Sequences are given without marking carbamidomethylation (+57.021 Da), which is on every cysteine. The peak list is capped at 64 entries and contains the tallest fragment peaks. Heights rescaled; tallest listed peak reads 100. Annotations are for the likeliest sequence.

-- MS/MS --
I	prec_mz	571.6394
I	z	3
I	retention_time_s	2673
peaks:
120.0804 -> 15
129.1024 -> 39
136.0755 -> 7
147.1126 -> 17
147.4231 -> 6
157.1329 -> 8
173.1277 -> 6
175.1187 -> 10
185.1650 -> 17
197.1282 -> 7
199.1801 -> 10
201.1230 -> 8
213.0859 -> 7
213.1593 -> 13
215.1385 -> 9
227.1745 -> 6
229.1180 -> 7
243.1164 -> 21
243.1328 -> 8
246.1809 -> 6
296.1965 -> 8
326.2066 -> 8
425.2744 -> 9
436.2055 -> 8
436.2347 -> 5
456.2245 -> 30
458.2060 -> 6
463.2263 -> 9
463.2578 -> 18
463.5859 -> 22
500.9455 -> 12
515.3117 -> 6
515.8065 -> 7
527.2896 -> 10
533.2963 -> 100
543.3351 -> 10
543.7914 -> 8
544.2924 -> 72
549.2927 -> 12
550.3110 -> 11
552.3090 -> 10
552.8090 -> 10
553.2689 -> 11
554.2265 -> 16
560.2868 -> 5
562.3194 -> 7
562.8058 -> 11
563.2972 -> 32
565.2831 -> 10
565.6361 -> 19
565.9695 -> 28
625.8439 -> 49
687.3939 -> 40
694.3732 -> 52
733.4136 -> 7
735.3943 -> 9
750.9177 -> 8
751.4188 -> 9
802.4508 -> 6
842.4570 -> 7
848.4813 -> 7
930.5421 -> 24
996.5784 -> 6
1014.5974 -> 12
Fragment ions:
175.1187  y1
552.3090  y8(2+)
625.8439  y9(2+)
694.3732  y10(2+)
750.9177  y11(2+)
500.9455  y11(3+)
533.2963  y12(3+)
213.0859  b2
463.2263  b4
543.7914  y8-NH3(2+)
565.6361  precursor-H2O(3+)
565.9695  precursor-NH3(3+)
120.0804  Imm-F
136.0755  Imm-Y
552.8090  y8(2+) M+1
751.4188  y11(2+) M+1
Top candidate: DPLHFYPWVLRNR [very likely]
Mods: none; Formula: C82H117N23O18; Precursor error: +1.0 ppm; Share of listed intensity explained: 36%; Bonds covered: 6 of 12

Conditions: Conditions of this sample: run type: standard. Fragmentation was carried out by HCD. The peptides are synthetic standards.